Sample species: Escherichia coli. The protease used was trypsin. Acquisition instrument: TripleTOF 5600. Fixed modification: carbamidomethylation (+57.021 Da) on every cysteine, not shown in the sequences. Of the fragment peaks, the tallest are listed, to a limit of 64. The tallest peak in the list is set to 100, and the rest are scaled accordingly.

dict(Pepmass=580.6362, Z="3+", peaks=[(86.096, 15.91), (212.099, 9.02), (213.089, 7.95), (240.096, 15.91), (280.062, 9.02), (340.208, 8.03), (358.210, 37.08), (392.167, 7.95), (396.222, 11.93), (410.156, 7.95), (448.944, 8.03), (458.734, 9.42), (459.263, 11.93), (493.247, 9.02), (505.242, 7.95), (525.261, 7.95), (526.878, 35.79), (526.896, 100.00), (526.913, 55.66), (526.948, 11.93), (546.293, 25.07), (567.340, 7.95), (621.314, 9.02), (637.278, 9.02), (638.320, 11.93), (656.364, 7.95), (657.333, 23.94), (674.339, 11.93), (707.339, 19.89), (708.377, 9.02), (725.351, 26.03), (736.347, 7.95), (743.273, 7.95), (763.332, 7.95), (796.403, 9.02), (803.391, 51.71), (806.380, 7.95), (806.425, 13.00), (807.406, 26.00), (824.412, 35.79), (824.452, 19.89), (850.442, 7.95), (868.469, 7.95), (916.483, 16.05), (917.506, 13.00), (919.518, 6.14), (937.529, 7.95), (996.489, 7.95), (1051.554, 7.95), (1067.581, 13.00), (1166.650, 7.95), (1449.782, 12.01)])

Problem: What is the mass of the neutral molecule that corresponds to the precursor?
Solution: It is 1738.887 Da, since (m/z − 1.00728) × 3 gives that value.

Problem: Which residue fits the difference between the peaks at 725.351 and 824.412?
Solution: The spacing of 99.061 matches valine (V), whose residue mass is 99.068.

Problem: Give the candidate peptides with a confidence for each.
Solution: APLANNGSVLEQSTPNK (confident)

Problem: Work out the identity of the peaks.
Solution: y_7+ (803.391), y_3+ (358.210), b_9+ (824.412), b_8+ (725.351), b_9-NH3+ (807.406), y_5+ (546.293), y_6-NH3+ (657.333), b_8-H2O+ (707.339), y_8+ (916.483), imm(L/I) (86.096), b_9-H2O+ (806.425), internal-PLAN (396.222), y_4+ (459.263), b_7+ (638.320), y_6+ (674.339), y_8++ (458.734)

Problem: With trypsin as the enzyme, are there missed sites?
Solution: No.

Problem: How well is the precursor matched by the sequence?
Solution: theoretical_mz=580.6356; error=+1.0 ppm.

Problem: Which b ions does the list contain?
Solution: b7, b8 and b9.